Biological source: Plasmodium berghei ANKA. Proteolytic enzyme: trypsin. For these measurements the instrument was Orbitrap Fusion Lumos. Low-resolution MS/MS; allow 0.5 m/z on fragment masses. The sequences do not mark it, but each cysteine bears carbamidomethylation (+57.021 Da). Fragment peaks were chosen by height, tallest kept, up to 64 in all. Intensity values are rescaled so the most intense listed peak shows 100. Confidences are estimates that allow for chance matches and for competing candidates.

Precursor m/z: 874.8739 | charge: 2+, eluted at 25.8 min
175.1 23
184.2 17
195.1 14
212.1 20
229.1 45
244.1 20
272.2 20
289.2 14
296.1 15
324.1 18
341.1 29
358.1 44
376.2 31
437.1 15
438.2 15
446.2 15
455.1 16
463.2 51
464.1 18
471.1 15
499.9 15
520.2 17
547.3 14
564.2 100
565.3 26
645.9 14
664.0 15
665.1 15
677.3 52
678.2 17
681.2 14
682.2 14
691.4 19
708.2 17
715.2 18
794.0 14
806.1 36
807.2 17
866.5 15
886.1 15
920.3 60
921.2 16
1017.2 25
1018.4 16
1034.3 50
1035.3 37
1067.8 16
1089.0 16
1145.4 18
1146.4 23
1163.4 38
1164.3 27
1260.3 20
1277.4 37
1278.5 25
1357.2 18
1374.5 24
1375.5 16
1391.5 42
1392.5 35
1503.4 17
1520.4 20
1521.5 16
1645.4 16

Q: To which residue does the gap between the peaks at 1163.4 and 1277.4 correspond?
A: Taking the difference yields 114.0, in agreement with asparagine (N), residue mass 114.0.

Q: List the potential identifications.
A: NNENNENNEITSSNR
Confidence in the match: 99%

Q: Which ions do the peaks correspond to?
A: y1 (175.1), b2-NH3 (212.1), b2 (229.1), y2 (289.2), b3-NH3 (341.1), b3 (358.1), y3 (376.2), y4-NH3 (446.2), b4-NH3 (455.1), y4 (463.2), y4 13C (464.1), y5-NH3 (547.3), y5 (564.2), y5 13C (565.3), y6 (677.3), y6 13C (678.2), b6 (715.2), y7 (806.1), y7 13C (807.2), y8 (920.3), y8 13C (921.2), y9 (1034.3), y9 13C (1035.3), y10-H2O (1145.4), y10-NH3 (1146.4), y10 (1163.4), y10 13C (1164.3), y11 (1277.4), y11 13C (1278.5), y12-NH3 (1374.5), y12-NH3 13C (1375.5), y12 (1391.5), y12 13C (1392.5), y13 (1520.4), y13 13C (1521.5)

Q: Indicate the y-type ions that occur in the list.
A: y1, y2, y3, y4, y5, y6, y7, y8, y9, y10, y11, y12 and y13.

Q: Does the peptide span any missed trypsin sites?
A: None were missed.